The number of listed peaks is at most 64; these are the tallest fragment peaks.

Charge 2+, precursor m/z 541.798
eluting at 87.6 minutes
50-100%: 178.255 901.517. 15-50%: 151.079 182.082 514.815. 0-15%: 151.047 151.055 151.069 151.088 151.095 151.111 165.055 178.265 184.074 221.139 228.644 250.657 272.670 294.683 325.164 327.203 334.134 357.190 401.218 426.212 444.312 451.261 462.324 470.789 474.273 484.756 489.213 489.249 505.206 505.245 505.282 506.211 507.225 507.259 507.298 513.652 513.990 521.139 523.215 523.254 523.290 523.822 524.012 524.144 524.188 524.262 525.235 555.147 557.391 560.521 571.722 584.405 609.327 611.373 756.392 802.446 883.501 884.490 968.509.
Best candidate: GVGLFTNLVY, very likely, 90%
Mods: none; Molecular formula: C52H79N11O14; Calculated mass: 1081.5808 Da; Cleavages seen: 4 of 9; Species: Homo sapiens; Residues whose order the peaks leave open: G1-L4, T6-L8
Marked peaks:
y1	182.082
y5	609.327
y6	756.392
b4	327.203
b5	474.273
b8	802.446
b9	901.517
b9-18	883.501
b9-17	884.490

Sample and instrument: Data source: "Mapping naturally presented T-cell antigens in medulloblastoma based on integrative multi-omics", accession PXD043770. Derived from Homo sapiens. Sample details: material: brain tumor tissue; clinical group: medulloblastoma; extract: HLA class I immunoprecipitation (W6/32). The peptides were measured without protease digestion. Measured on Orbitrap Fusion Lumos (CID).